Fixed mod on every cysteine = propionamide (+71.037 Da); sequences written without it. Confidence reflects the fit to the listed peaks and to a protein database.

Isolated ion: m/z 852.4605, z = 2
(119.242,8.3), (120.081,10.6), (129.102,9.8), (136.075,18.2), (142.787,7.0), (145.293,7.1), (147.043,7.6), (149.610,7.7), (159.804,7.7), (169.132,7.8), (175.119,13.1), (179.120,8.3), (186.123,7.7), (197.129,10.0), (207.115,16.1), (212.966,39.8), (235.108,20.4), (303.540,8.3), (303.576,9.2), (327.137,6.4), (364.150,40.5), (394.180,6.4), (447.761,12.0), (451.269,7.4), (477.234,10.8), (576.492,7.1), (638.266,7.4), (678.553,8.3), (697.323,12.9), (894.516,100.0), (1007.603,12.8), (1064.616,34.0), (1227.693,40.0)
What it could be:
  YAEIYGIPSAHTLLR [0.99]
Mods: none | Error: +1.3 ppm | Bond coverage: 7 of 14 | Organism: Bos taurus | Measured neutral mass: 1702.906 Da | Order taken from the database: Y1-A2, P8-L14
Identified fragments:
(119.242,8.3) = none, (120.081,10.6) = none, (129.102,9.8) = none, (136.075,18.2) = immonium Y, (142.787,7.0) = none, (145.293,7.1) = none, (147.043,7.6) = none, (149.610,7.7) = none, (159.804,7.7) = none, (169.132,7.8) = none, (175.119,13.1) = y1, (179.120,8.3) = none, (186.123,7.7) = none, (197.129,10.0) = none, (207.115,16.1) = a2, (212.966,39.8) = none, (235.108,20.4) = b2, (303.540,8.3) = none, (303.576,9.2) = none, (327.137,6.4) = none, (364.150,40.5) = b3, (394.180,6.4) = none, (447.761,12.0) = y8^2+, (451.269,7.4) = none, (477.234,10.8) = b4, (576.492,7.1) = none, (638.266,7.4) = none, (678.553,8.3) = none, (697.323,12.9) = b6, (894.516,100.0) = y8, (1007.603,12.8) = y9, (1064.616,34.0) = y10, (1227.693,40.0) = y11

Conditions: The sample was taken from Bos taurus. Sample details: strain: German Holstein; material: kidney cortex and medulla; medium: total mixed ration, 15% crude protein. For digestion, trypsin was used. MS/MS acquired on Q Exactive HF.